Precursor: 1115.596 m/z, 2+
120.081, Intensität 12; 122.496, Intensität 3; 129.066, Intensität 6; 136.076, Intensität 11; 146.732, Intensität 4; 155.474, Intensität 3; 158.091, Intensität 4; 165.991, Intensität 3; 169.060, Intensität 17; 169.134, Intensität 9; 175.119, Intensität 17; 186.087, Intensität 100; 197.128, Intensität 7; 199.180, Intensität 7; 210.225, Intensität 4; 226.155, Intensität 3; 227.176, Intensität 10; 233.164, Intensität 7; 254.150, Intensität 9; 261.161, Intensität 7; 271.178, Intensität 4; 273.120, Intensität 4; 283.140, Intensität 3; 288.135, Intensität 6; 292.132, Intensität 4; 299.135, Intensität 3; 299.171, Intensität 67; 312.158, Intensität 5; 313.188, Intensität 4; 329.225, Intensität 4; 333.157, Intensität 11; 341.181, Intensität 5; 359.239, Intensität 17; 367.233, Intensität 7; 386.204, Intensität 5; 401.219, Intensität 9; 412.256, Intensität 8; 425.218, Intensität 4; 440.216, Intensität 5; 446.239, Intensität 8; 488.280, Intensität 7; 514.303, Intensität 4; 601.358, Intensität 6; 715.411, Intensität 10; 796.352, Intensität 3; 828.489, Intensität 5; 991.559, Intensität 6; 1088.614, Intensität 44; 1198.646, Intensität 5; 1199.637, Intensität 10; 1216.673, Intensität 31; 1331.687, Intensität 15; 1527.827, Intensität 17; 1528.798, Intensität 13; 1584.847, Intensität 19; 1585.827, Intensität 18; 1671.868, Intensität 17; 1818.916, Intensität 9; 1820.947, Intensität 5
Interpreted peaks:
- 175.119: y1 +R
- 359.239: y3 +AI
- 488.280: y4 +E
- 601.358: y5 +I
- 715.411: y6 +N
- 828.489: y7 +L
- 991.559: y8 +Y
- 1088.614: y9 +P
- 1216.673: y10 +Q
- 1331.687: y11 +D
- 1527.827: y13 +PV
- 1584.847: y14 +G
- 1671.868: y15 +S
- 1818.916: y16 +F
- 186.087: b2 +GQ
- 299.171: b3 +I
- 412.256: b4 +L
- 1198.646: y10-H2O
- 1199.637: y10-NH3
- 169.060: b2-NH3
- 158.091: a2
- 271.178: a3
- 169.134: internal-PV-CO
- 197.128: internal-PV
- 199.180: internal-IL-CO
- 227.176: internal-IL
- 233.164: internal-LF-CO
- 254.150: internal-GPV
- 261.161: internal-LF
- 312.158: internal-PVD
- 341.181: internal-SGPV
- 440.216: internal-PVDQ
- 120.081: imm(F)
- 136.076: imm(Y)
First choice: GQILFSGPVDQPYLNIEAIR [secure, 99%]
Mods: none
Formula: C102H160N26O30
Calculated monoisotopic mass: 2229.1794 Da
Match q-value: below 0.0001
Protein's organism: Proteus mirabilis
Neutral mass: 2229.177 Da

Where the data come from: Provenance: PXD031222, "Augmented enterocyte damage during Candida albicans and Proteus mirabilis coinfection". Species in the dataset: Candida albicans and Proteus mirabilis HI4320. Recorded for this sample: strain: HI4320; medium: KBM cell culture medium; treatment: none (unconditioned medium); time: 5 h. Proteolysis was carried out with trypsin. The measurements were made on Q Exactive HF.